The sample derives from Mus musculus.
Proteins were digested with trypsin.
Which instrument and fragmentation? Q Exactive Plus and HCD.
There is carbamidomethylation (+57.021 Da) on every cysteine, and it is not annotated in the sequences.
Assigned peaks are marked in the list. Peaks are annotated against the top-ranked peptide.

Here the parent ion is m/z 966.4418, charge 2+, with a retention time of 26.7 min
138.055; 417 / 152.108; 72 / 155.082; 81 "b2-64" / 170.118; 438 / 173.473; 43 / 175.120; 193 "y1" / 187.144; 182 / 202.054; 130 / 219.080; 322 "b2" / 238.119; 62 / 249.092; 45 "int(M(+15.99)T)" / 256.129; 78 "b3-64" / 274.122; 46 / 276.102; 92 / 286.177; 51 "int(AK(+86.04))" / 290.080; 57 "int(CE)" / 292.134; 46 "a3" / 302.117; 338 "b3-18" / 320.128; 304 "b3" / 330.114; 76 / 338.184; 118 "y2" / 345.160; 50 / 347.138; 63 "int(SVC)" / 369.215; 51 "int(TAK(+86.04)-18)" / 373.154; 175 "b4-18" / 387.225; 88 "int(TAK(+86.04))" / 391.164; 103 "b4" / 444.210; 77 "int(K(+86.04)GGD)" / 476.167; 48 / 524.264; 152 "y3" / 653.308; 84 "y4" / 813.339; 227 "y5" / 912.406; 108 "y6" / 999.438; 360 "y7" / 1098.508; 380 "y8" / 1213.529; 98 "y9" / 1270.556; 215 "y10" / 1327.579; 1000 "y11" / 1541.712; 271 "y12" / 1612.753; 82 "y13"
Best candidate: AM(+15.99)TAK(+86.04)GGDVSVCEWYR (90%)
Modified residues: oxidation on M2 and hydroxyisobutyrylation on K5
Precursor error: +7.1 ppm
Bonds covered: 14 of 15
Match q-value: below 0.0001
Organism: Mus musculus
Neutral mass: 1930.869 Da
Order not fixed by the main ion series: A1-M2